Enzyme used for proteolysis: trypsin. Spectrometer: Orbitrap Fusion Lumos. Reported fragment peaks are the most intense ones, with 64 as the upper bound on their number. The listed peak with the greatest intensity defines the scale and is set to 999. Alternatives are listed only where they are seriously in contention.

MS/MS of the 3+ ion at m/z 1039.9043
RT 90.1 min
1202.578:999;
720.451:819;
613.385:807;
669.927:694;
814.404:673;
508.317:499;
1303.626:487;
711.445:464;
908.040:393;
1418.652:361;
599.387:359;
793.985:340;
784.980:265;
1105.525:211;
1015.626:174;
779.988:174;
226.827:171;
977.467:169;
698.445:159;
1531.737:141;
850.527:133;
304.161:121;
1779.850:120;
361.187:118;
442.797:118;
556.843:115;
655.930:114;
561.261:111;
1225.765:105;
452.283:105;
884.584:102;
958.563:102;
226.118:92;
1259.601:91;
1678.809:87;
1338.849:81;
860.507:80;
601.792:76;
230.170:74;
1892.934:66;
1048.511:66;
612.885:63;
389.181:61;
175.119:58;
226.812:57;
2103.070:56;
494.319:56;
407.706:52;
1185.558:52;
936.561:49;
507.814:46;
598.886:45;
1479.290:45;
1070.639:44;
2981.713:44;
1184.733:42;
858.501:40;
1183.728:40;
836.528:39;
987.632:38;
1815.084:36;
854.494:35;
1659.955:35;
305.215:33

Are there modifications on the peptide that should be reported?
Yes. Modification entry: a TMTpro tag on the N-terminus and a TMTpro tag on K2.

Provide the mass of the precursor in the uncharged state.
The m/z less the proton mass (1.00728), all multiplied by 3, is 3116.691 Da.

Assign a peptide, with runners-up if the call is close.
[+304.2071]-FK[+304.2071]MPIITFIDTPGAYPGVGAEER 99%

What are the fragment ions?
  175.119 y1
  226.118 internal-PGA
  304.161 y2
  305.215 cleaved tag
  389.181 internal-PGAY
  407.706 y8^2
  442.797 b2^2
  452.283 b1
  508.317 b3^2
  556.843 b4^2
  561.261 y5
  601.792 y12^2
  613.385 b5^2
  669.927 b6^2
  711.445 b7-H2O^2
  720.451 b7^2
  784.980 b8-H2O^2
  793.985 b8^2
  814.404 y8
  850.527 b9^2
  884.584 b2
  908.040 b10^2
  958.563 b11^2
  977.467 y9
  987.632 a3
  1015.626 b3
  1048.511 y10
  1105.525 y11
  1185.558 y12-NH3
  1202.578 y12
  1225.765 b5
  1303.626 y13
  1338.849 b6
  1418.652 y14
  1531.737 y15
  1678.809 y16
  1779.850 y17
  1815.084 b10
  1892.934 y18
  2103.070 y20